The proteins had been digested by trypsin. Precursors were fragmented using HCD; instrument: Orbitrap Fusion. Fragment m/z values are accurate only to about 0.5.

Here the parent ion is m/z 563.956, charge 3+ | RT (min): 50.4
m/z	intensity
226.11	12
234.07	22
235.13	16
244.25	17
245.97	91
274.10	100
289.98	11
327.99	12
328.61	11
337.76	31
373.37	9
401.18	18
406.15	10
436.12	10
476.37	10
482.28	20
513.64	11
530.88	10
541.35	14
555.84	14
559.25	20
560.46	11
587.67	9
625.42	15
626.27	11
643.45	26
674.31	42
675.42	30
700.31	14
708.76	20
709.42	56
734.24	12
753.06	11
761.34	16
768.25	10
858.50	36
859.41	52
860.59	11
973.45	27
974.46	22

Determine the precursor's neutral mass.
With 1.00728 as the proton mass, (m/z − 1.00728) × 3 = 1688.846 Da.

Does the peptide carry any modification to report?
No modifications to list.

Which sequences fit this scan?
#1 SWMALKDPSPETISK 99%

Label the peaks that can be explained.
234.07 (y(2)) | 245.97 (a(2)) | 274.10 (b(2)) | 337.76 (y(6)++) | 559.25 (y(5)-H2O) | 643.45 (y(12)++) | 674.31 (y(6)) | 708.76 (y(13)++) | 761.34 (y(7)) | 858.50 (y(8)) | 973.45 (y(9))

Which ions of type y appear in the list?
y2, y6, y7, y8, y9, y12 and y13.

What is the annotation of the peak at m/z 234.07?
m/z 234.07 is assigned as y(2), that is, the last 2 residues (SK), charge 1+.

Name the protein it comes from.
Phototropin-1 (PHOT1, O48963), residues 84 to 98; the same sequence is also encoded elsewhere (other genes: 3).

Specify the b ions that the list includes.
b2.